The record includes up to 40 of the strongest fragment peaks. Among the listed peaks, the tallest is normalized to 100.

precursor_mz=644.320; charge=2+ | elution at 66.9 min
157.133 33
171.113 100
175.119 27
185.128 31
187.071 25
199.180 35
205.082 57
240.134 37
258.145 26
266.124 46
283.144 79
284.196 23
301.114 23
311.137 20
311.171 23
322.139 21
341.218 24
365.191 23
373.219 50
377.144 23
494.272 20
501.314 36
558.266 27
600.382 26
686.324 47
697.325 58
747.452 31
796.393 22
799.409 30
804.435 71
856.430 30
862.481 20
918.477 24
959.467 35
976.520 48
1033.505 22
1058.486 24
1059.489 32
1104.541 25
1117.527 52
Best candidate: AVSAYVHQLGGGE - 0.99
Calculated mass: 1286.6255 Da
Matched intensity: 35%
Bond coverage: 6 of 12
From protein: Cbb3-type cytochrome c oxidase subunit (ccoP-1, Q5LMP0)
Residues: 276-288
Neutral mass: 1286.625 Da
Fragment assignments: 171.113 [b2]; 187.071 [y2-H2O]; 205.082 [y2]; 240.134 [b3-H2O]; 258.145 [b3]; 301.114 [y4-H2O]; 311.171 [b4-H2O]; 322.139 [int(SAY)]; 365.191 [int(VHQ)]; 697.325 [y7]; 796.393 [y8]; 856.430 [b8]; 1117.527 [y11]

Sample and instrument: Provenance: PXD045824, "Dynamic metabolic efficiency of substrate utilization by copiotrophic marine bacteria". The study's record names Alteromonas macleodii and Ruegeria pomeroyi DSS-3. Protein digestion was performed with trypsin. Spectrometer: Orbitrap Fusion.